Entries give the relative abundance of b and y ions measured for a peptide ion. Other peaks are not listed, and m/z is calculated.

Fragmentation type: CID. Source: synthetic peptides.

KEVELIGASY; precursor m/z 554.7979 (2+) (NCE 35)
m/z 182.081, Int. 13 = y1
m/z 258.145, Int. 1 = b2
m/z 269.113, Int. 45 = y2
m/z 300.174, Int. 1 = b5^2
m/z 340.150, Int. 2 = y3
m/z 356.716, Int. 1 = b6^2
m/z 357.213, Int. 6 = b3
m/z 385.226, Int. 1 = b7^2
m/z 397.172, Int. 33 = y4
m/z 420.745, Int. 2 = b8^2
m/z 464.261, Int. 12 = b9^2
m/z 486.256, Int. 8 = b4
m/z 510.256, Int. 23 = y5
m/z 599.340, Int. 24 = b5
m/z 623.340, Int. 8 = y6
m/z 712.424, Int. 100 = b6
m/z 752.383, Int. 6 = y7
m/z 769.445, Int. 7 = b7
m/z 840.483, Int. 58 = b8
m/z 851.451, Int. 1 = y8
m/z 927.515, Int. 31 = b9
m/z 980.494, Int. 1 = y9

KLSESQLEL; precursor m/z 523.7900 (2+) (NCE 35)
m/z 242.186, Int. 5 = b2
m/z 261.145, Int. 15 = y2
m/z 273.150, Int. 1 = b5^2
m/z 329.218, Int. 3 = b3
m/z 374.229, Int. 11 = y3
m/z 393.721, Int. 10 = b7^2
m/z 458.243, Int. 100 = b8^2
m/z 458.261, Int. 100 = b4
m/z 502.287, Int. 4 = y4
m/z 545.293, Int. 11 = b5
m/z 589.319, Int. 11 = y5
m/z 673.352, Int. 22 = b6
m/z 718.362, Int. 3 = y6
m/z 786.436, Int. 62 = b7
m/z 805.394, Int. 5 = y7
m/z 915.478, Int. 95 = b8
m/z 918.478, Int. 1 = y8

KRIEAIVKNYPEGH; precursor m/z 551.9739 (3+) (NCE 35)
m/z 156.077, Int. 4 = y1
m/z 213.098, Int. 27 = y2
m/z 220.100, Int. 1 = y4^2
m/z 264.169, Int. 1 = b4^2
m/z 285.203, Int. 4 = b2
m/z 299.687, Int. 2 = b5^2
m/z 301.632, Int. 1 = y5^2
m/z 342.141, Int. 17 = y3
m/z 356.229, Int. 13 = b6^2
m/z 358.654, Int. 2 = y6^2
m/z 398.287, Int. 2 = b3
m/z 405.763, Int. 12 = b7^2
m/z 422.701, Int. 22 = y7^2
m/z 439.194, Int. 77 = y4
m/z 469.811, Int. 40 = b8^2
m/z 526.832, Int. 21 = b9^2
m/z 527.330, Int. 34 = b4
m/z 528.777, Int. 11 = y9^2
m/z 564.296, Int. 12 = y10^2
m/z 598.367, Int. 11 = b5
m/z 602.257, Int. 38 = y5
m/z 608.364, Int. 60 = b10^2
m/z 628.817, Int. 2 = y11^2
m/z 656.890, Int. 4 = b11^2
m/z 685.359, Int. 8 = y12^2
m/z 711.451, Int. 47 = b6
m/z 716.300, Int. 77 = y6
m/z 721.412, Int. 45 = b12^2
m/z 749.922, Int. 100 = b13^2
m/z 763.410, Int. 7 = y13^2
m/z 810.520, Int. 91 = b7
m/z 844.395, Int. 26 = y7
m/z 938.615, Int. 12 = b8
m/z 943.463, Int. 8 = y8
m/z 1052.657, Int. 1 = b9
m/z 1056.547, Int. 1 = y9
m/z 1127.584, Int. 1 = y10
m/z 1215.721, Int. 2 = b10
m/z 1256.627, Int. 1 = y11
m/z 1369.711, Int. 1 = y12

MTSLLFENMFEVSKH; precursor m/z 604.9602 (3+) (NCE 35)
m/z 186.106, Int. 1 = y3^2
m/z 233.095, Int. 4 = b2
m/z 284.172, Int. 1 = y2
m/z 300.161, Int. 1 = y5^2
m/z 320.127, Int. 1 = b3
m/z 371.204, Int. 1 = y3
m/z 373.695, Int. 1 = y6^2
m/z 433.212, Int. 1 = b4
m/z 439.215, Int. 1 = y7^2
m/z 470.272, Int. 1 = y4
m/z 496.237, Int. 2 = y8^2
m/z 546.296, Int. 2 = b5
m/z 560.758, Int. 3 = y9^2
m/z 599.315, Int. 1 = y5
m/z 634.292, Int. 23 = y10^2
m/z 690.834, Int. 26 = y11^2
m/z 693.364, Int. 1 = b6
m/z 746.383, Int. 1 = y6
m/z 747.376, Int. 10 = y12^2
m/z 790.893, Int. 100 = y13^2
m/z 822.407, Int. 1 = b7
m/z 829.402, Int. 1 = b14^2
m/z 841.416, Int. 42 = y14^2
m/z 877.424, Int. 1 = y7
m/z 936.450, Int. 1 = b8
m/z 991.467, Int. 1 = y8
m/z 1067.490, Int. 1 = b9
m/z 1120.509, Int. 1 = y9
m/z 1214.558, Int. 1 = b10
m/z 1267.578, Int. 1 = y10
m/z 1343.601, Int. 1 = b11
m/z 1380.662, Int. 1 = y11
m/z 1442.669, Int. 1 = b12
m/z 1493.746, Int. 1 = y12
m/z 1529.701, Int. 1 = b13

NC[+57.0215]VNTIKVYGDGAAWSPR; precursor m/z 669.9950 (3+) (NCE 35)
m/z 272.172, Int. 3 = y2
m/z 273.145, Int. 2 = y4^2
m/z 275.081, Int. 6 = b2
m/z 344.182, Int. 3 = y6^2
m/z 359.204, Int. 8 = y3
m/z 374.149, Int. 5 = b3
m/z 430.206, Int. 3 = y8^2
m/z 465.247, Int. 3 = b8^2
m/z 488.192, Int. 5 = b4
m/z 540.249, Int. 6 = y10^2
m/z 545.283, Int. 16 = y4
m/z 575.290, Int. 5 = b10^2
m/z 589.783, Int. 10 = y11^2
m/z 616.320, Int. 29 = y5
m/z 632.803, Int. 15 = b11^2
m/z 661.314, Int. 100 = b12^2
m/z 687.357, Int. 6 = y6
m/z 696.832, Int. 7 = b13^2
m/z 702.324, Int. 8 = b6
m/z 710.373, Int. 8 = y13^2
m/z 732.351, Int. 13 = b14^2
m/z 744.379, Int. 8 = y7
m/z 760.896, Int. 14 = y14^2
m/z 817.918, Int. 23 = y15^2
m/z 825.391, Int. 9 = b15^2
m/z 830.419, Int. 6 = b7
m/z 859.406, Int. 7 = y8
m/z 868.907, Int. 13 = b16^2
m/z 916.427, Int. 8 = y9
m/z 917.433, Int. 5 = b17^2
m/z 929.487, Int. 5 = b8
m/z 947.467, Int. 3 = y17^2
m/z 1079.490, Int. 4 = y10
m/z 1092.551, Int. 2 = b9
m/z 1149.572, Int. 1 = b10
m/z 1178.559, Int. 1 = y11
m/z 1264.599, Int. 1 = b11
m/z 1321.620, Int. 1 = b12
m/z 1392.658, Int. 1 = b13
m/z 1463.695, Int. 1 = b14

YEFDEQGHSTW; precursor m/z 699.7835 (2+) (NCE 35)
m/z 205.097, Int. 9 = y1
m/z 293.113, Int. 60 = b2
m/z 294.132, Int. 6 = y5^2
m/z 306.145, Int. 10 = y2
m/z 358.162, Int. 1 = y6^2
m/z 393.177, Int. 5 = y3
m/z 422.683, Int. 2 = y7^2
m/z 440.182, Int. 11 = b3
m/z 480.196, Int. 1 = y8^2
m/z 530.236, Int. 8 = y4
m/z 547.215, Int. 2 = b9^2
m/z 553.731, Int. 34 = y9^2
m/z 555.209, Int. 17 = b4
m/z 587.257, Int. 32 = y5
m/z 597.739, Int. 22 = b10^2
m/z 618.252, Int. 5 = y10^2
m/z 684.251, Int. 13 = b5
m/z 715.316, Int. 10 = y6
m/z 812.310, Int. 13 = b6
m/z 844.358, Int. 24 = y7
m/z 869.331, Int. 2 = b7
m/z 959.385, Int. 38 = y8
m/z 1006.390, Int. 13 = b8
m/z 1093.422, Int. 9 = b9
m/z 1106.454, Int. 100 = y9
m/z 1194.470, Int. 52 = b10
m/z 1235.496, Int. 4 = y10